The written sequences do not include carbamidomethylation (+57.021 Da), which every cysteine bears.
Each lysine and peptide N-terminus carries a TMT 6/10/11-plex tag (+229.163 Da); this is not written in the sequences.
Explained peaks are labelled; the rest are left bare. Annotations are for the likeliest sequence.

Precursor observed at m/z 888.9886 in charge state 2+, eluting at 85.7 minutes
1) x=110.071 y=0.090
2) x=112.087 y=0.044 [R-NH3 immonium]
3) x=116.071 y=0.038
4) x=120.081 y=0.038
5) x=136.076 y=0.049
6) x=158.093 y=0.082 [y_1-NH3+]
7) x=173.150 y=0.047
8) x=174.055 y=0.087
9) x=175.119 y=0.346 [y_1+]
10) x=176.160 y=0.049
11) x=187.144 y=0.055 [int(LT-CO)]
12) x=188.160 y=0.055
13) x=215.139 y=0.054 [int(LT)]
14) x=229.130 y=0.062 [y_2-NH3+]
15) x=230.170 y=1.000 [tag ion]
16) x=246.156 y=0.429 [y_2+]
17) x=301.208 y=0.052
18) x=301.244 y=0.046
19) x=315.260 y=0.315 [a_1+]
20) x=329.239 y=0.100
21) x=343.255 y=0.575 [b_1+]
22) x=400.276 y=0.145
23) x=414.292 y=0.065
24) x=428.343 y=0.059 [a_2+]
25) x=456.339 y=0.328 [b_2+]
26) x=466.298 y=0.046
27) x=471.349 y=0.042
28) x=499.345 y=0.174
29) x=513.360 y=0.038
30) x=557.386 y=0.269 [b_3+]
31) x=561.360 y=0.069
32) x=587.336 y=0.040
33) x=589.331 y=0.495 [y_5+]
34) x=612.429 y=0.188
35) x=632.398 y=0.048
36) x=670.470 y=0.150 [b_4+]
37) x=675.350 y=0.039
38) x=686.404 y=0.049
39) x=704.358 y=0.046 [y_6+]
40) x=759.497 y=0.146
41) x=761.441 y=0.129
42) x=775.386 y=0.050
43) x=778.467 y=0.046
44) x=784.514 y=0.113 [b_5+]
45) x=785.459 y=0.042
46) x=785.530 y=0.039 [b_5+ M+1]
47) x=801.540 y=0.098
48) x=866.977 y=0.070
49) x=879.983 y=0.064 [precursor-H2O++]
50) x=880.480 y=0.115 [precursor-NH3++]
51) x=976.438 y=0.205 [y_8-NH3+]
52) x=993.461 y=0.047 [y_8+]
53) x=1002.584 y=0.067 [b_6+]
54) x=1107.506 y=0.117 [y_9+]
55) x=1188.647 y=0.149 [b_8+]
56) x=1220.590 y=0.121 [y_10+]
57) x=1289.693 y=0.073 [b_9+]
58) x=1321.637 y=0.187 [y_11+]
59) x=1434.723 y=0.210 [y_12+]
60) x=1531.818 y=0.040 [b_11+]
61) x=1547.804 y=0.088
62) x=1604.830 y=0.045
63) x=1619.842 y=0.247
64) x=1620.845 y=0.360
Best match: LLTLNW[Dioxidation]ADTLEAR, probability 90%
Mods: dioxidation on W6 | Chemical formula: C76[13C]4H130N19[15N]O25 | Mass error: +0.3 ppm | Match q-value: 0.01 | Organism: Synechococcus elongatus

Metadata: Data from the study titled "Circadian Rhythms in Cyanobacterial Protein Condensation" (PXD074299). The sample comes from Synechococcus elongatus PCC 7942 = FACHB-805. Protease: trypsin. Acquisition details: instrument Orbitrap Fusion Lumos, fragmentation HCD.